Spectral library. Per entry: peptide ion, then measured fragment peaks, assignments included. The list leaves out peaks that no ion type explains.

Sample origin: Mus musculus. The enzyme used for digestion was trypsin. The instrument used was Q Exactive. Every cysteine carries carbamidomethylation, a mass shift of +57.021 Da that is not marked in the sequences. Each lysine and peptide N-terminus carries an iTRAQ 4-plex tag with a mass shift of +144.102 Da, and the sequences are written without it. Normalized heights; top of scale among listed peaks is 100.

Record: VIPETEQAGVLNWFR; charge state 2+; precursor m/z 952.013
1659.848;9.1 y14
1546.763;58.7 y13
1320.669;19.7 y11
1219.626;8.3 y10
1090.579;17.5 y9
962.520;17.4 y8
891.477;20.1 y7
735.395;11.7 y5
622.307;6.8 y4
605.281;7.2 y4-NH3
585.253;7.4 int. PETEQ
508.267;7.6 y3
491.242;7.3 y3-NH3
457.193;11.8 int. PETE
357.262;23.1 b2
329.265;7.0 a2
328.149;10.5 int. PET
244.177;100.0 b1
228.134;7.1 int. LN
227.103;29.5 int. PE
216.183;31.7 a1
199.108;11.0 int. PE-CO
175.119;65.7 y1
159.091;14.7 imm W
158.092;10.9 y1-NH3
145.108;67.8 tag ion
120.081;22.2 imm F
Confidence in the match: high

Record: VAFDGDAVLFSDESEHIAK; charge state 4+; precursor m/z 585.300
1159.574;9.2 y9
919.464;21.5 b8
828.471;14.8 y6
820.396;88.2 b7
749.359;100.0 b6
741.438;10.3 y5
710.370;9.0 y11^2+
653.824;31.8 y10^2+
644.818;7.4 y10-H2O^2+
634.332;9.0 b5
612.395;25.2 y4
580.290;34.7 y9^2+
577.311;35.4 b4
536.773;15.6 y8^2+
479.258;10.1 y7^2+
475.336;35.3 y3
470.253;8.0 y7-H2O^2+
462.284;10.1 b3
362.252;69.9 y2
315.215;10.0 b2
306.701;14.3 y4^2+
291.215;49.7 y1
261.160;8.1 int. LF
244.178;7.3 b1
233.165;18.5 int. LF-CO
145.108;13.5 tag ion
120.081;93.6 imm F
110.071;13.7 imm H
Confidence in the match: high

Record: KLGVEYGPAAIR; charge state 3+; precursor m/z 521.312
876.458;28.8 y8
858.452;10.4 y8-H2O
815.524;28.2 b5
747.416;56.9 y7
686.482;19.2 b4
658.487;18.6 a4
587.412;20.7 b3
584.352;100.0 y6
567.325;11.3 y6-NH3
527.330;50.2 y5
518.307;15.5 b7^2+
430.277;35.2 y4
408.266;69.7 b5^2+
359.240;17.2 y3
343.744;36.4 b4^2+
297.155;9.5 int. GPAA
294.209;70.8 b3^2+
288.203;13.4 y2
265.699;11.3 b2^2+
264.169;23.1 y5^2+
226.119;9.5 int. GPA
209.156;9.8 b1^2+
175.119;58.1 y1
158.092;11.3 y1-NH3
145.108;67.4 tag ion
136.076;77.9 imm Y
102.055;11.7 imm E
Confidence in the match: high

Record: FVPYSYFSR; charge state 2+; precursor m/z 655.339
1018.499;21.5 y8
919.431;100.0 y7
902.409;10.4 y7-NH3
901.420;7.7 y7-H2O
822.379;10.4 y6
659.315;7.6 y5
572.284;3.7 y4
511.219;5.3 int. PYSY
488.302;15.2 b3
460.308;3.4 a3
409.218;3.3 y3
392.193;7.0 y3-NH3
391.246;9.9 b2
363.252;5.0 a2
348.155;13.0 int. PYS
330.145;6.7 int. PYS-H2O
292.178;54.5 b1
264.183;16.4 a1
262.151;4.3 y2
261.123;8.1 int. PY
251.103;5.2 int. YS
245.125;6.9 y2-NH3
233.129;9.8 int. PY-CO
175.119;23.6 y1
158.092;5.8 y1-NH3
145.108;42.6 tag ion
136.076;12.5 imm Y
120.081;12.7 imm F
Confidence in the match: high

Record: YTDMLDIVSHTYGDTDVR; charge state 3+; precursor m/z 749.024
1150.519;14.0 y10
996.481;10.6 b7
926.421;17.2 y8
883.396;60.8 b6
655.289;25.7 b4
524.244;45.1 b3
308.176;9.5 b1
274.187;100.0 y2
175.119;44.7 y1
158.092;10.7 y1-NH3
145.109;58.4 tag ion
136.075;44.6 imm Y
110.071;56.1 imm H
Confidence in the match: high